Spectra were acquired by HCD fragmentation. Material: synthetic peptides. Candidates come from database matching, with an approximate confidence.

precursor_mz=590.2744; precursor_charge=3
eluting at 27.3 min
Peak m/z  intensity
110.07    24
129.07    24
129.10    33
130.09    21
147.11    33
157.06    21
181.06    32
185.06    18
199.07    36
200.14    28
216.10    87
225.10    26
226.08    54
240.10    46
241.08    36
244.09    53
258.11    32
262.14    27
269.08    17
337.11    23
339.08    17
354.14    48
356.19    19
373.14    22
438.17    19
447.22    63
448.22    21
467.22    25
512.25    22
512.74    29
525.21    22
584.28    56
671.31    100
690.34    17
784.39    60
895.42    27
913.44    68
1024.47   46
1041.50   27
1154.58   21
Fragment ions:
147.11,y1 +K
262.14,y2 +D
447.22,y4 +NA
584.28,y5 +H
671.31,y6 +S
784.39,y7 +L
913.44,y8 +E
1041.50,y9 +Q
1154.58,y10 +L
244.09,b2 +NE
373.14,b3 +E
129.10,y1-H2O
130.09,y1-NH3
895.42,y8-H2O
448.22,y8-H2O++
1024.47,y9-NH3
512.25,y9-H2O++
512.74,y9-NH3++
226.08,b2-H2O
216.10,a2
225.10,int(SH)
240.10,int(EQ-H2O)
258.11,int(EQ)
356.19,int(QNL)
438.17,int(HNAD)
467.22,int(ELSH)
110.07,immonium H
Candidates:
1. NEEQNLQELSHNADK, near certain, 99%
Modified residues: none | Chemical formula: C71H113N23O30 | Monoisotopic mass: 1767.8024 Da | Backbone bonds with an ion: 11 of 14 | Measured neutral mass: 1767.801 Da | Order not shown by the fragments: N1-E2, Q4-N5, N12-A13